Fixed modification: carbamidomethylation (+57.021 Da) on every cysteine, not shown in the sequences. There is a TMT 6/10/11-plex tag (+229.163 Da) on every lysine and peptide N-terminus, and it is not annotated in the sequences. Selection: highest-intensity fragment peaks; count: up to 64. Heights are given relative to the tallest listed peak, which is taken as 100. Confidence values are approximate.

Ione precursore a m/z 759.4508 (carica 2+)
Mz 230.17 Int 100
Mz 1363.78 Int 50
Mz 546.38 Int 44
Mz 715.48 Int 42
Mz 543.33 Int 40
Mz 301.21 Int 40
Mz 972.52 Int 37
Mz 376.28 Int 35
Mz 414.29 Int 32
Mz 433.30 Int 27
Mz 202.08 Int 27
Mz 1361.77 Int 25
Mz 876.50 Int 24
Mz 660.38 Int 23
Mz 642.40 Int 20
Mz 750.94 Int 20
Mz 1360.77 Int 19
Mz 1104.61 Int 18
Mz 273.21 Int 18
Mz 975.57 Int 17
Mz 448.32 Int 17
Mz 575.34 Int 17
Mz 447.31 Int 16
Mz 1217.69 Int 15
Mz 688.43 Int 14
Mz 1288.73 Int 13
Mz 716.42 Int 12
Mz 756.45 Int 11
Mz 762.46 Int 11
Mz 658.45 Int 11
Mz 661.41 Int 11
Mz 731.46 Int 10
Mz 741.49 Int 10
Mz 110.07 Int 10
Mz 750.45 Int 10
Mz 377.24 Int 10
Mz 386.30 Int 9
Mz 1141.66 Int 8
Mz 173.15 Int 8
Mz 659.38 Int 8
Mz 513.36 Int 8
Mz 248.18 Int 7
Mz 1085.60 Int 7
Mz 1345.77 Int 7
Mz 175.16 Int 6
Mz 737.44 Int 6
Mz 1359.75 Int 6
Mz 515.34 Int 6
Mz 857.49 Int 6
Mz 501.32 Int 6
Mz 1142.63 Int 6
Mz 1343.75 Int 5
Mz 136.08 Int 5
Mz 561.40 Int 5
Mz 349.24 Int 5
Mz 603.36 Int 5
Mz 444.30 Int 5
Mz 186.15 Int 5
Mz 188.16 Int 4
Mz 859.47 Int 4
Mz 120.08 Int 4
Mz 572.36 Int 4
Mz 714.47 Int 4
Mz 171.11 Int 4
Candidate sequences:
1) AIEVNTDLGK, probability 99%
Modifications: only the fixed ones
Error: +0.3 ppm
Intensity explained: 56%
Bonds covered: 9 of 9
Protein match: Tyrosine recombinase XerC (xerD, A0A1Z3W5S1)
Position in protein: 125-134
Cleavage: one end was not made by the enzyme
Residues the ladder does not order: none
Peak labels: 171.11 = internal LG | 230.17 = cleaved tag | 273.21 = a1 | 301.21 = b1 | 376.28 = y1 | 386.30 = a2 | 414.29 = b2 | 433.30 = y2 | 515.34 = a3 | 543.33 = b3 | 546.38 = y3 | 642.40 = b4 | 661.41 = y4 | 750.45 = parent-H2O++ | 750.94 = parent-NH3++ | 756.45 = b5 | 762.46 = y5 | 857.49 = b6 | 859.47 = y6-NH3 | 876.50 = y6 | 972.52 = b7 | 975.57 = y7 | 1085.60 = b8 | 1104.61 = y8 | 1142.63 = b9 | 1217.69 = y9

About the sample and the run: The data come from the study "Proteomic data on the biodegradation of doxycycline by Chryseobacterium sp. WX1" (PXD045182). The specimen is from Chryseobacterium sp. P567. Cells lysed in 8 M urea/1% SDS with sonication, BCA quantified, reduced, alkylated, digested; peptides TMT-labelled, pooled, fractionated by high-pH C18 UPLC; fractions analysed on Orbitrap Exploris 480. Experimental condition: strain: WX1; material: cells; time: 24 h; medium: doxycycline degradation medium. Proteins were proteolysed with trypsin. Spectra were recorded on Orbitrap Exploris 480 using HCD fragmentation.